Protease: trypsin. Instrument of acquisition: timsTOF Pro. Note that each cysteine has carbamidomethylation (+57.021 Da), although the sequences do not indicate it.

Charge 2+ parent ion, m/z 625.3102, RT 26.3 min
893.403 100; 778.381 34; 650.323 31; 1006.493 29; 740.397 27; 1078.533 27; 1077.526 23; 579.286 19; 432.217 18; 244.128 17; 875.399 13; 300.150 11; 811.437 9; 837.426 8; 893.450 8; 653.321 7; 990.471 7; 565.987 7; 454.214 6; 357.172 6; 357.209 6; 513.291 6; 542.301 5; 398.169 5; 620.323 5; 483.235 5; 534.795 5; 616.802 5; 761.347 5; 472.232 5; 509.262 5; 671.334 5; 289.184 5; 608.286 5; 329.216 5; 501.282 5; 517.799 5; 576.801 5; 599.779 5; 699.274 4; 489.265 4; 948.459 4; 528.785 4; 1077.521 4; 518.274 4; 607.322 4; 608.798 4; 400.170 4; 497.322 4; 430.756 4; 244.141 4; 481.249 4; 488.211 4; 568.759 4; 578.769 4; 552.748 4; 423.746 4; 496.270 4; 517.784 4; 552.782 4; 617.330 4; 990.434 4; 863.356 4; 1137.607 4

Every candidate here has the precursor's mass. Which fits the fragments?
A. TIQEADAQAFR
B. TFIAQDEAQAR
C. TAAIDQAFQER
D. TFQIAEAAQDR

C, that is, TAAIDQAFQER. The counts of b and y ions that match are 3 for A, 0 for B, 11 for C and 0 for D.

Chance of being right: 99%
Fragment ions: 893.403 y7+; 778.381 y6+; 650.323 y5+; 1006.493 y8+; 1078.533 y9+ 13C; 1077.526 y9+; 579.286 y4+; 432.217 y3+; 244.128 b3+; 875.399 y7-H2O+; 653.321 b7-H2O+; 357.172 int. IDQ; 357.209 b4+; 616.802 parent-NH3++; 761.347 y6-NH3+; 472.232 b5+; 671.334 b7+; 329.216 a4+